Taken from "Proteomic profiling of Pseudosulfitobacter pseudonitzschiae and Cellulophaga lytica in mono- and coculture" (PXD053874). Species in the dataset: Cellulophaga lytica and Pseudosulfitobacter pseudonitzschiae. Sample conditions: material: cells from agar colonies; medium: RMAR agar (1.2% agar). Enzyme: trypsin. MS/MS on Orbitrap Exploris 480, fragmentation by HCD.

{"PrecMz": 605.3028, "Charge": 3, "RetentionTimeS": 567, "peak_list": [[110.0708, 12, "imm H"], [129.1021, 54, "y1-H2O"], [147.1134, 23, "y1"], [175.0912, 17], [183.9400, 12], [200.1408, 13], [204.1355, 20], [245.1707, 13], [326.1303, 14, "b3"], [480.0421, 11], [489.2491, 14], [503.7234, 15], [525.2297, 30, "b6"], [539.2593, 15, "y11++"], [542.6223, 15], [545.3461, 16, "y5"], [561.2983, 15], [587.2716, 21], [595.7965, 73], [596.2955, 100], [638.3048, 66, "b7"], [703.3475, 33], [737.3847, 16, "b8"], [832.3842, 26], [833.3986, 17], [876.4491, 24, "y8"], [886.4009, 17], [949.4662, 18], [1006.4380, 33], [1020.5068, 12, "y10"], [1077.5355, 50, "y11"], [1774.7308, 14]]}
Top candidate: MGHAGAIVGGSDDTAQAKK - 90%
PTMs: none
Molecular formula: C74H124N24O27S
Calculated mass: 1812.8788 Da
Mass error: +4.3 ppm
Matched intensity: 40%
Cleavages seen: 8 of 18
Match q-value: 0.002
Peptide ends: one end was not made by the enzyme